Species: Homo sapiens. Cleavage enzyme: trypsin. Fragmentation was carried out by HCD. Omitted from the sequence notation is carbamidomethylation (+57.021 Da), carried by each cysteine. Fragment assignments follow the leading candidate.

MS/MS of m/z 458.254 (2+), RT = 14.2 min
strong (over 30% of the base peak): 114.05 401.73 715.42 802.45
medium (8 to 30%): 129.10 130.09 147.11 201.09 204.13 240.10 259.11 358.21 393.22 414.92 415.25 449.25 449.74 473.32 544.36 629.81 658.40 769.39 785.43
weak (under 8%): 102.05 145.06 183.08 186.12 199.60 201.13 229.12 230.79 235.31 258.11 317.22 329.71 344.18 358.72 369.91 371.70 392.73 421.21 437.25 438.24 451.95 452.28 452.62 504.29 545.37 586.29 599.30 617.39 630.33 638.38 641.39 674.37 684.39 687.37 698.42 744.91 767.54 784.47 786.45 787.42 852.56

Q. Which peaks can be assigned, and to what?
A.
ion	m/z
b1	114.05
y1-H2O	129.10
y1-NH3	130.09
internal SG	145.06
y1	147.11
b2-H2O	183.08
y2-H2O	186.12
b2	201.09
y2	204.13
b3-H2O	240.10
b3	258.11
internal SGN	259.11
y3	317.22
y6++	329.71
y7++	358.21
y8-H2O++	392.73
y8-NH3++	393.22
y8++	401.73
precursor-H2O++	449.25
precursor-NH3++	449.74
y4	473.32
y5	544.36
y6	658.40
y7	715.42
b8	769.39
y8-NH3	785.43
y8	802.45

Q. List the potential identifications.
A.
* [Acetyl]-ASGNARIGK: 99%

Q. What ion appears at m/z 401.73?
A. m/z 401.73 = y8++; the last 8 residues (SGNARIGK), charge 2+.

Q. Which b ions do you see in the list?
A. b1, b2, b3 and b8.

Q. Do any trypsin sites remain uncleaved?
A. No cut occurred after R6, so the count is 1.

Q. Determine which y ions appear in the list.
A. y1, y2, y3, y4, y5, y6, y7 and y8.